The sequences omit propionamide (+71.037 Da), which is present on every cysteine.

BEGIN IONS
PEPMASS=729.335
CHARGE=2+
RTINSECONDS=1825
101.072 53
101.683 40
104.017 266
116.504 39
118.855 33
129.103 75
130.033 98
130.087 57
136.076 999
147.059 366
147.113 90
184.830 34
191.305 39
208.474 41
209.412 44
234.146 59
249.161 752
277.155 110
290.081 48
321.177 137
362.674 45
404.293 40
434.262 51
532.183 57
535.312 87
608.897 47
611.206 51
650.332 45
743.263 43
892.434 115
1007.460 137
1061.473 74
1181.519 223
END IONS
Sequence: YICDNQDTISSK (high)
Mods: only the fixed ones; Theoretical neutral mass: 1456.6504 Da; Cleavages seen: 9 of 11; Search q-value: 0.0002; Protein: Albumin (ALB, P02769); Position in protein: 286-297; Observed mass: 1456.655 Da
Fragment ions: imm. Q = 101.072 | y(1)-H2O = 129.103 | y(1)-NH3 = 130.087 | imm. Y = 136.076 | y(1) = 147.113 | y(2) = 234.146 | a(2) = 249.161 | b(2) = 277.155 | int CD = 290.081 | y(3) = 321.177 | y(4) = 434.262 | int CDNQ = 532.183 | y(5) = 535.312 | y(6) = 650.332 | y(8) = 892.434 | y(9) = 1007.460 | y(10) = 1181.519

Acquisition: Sampled organism(s): Homo sapiens. Peptides were generated by digestion with trypsin. Mass spectrometer: Orbitrap Fusion. Fragmentation method: HCD.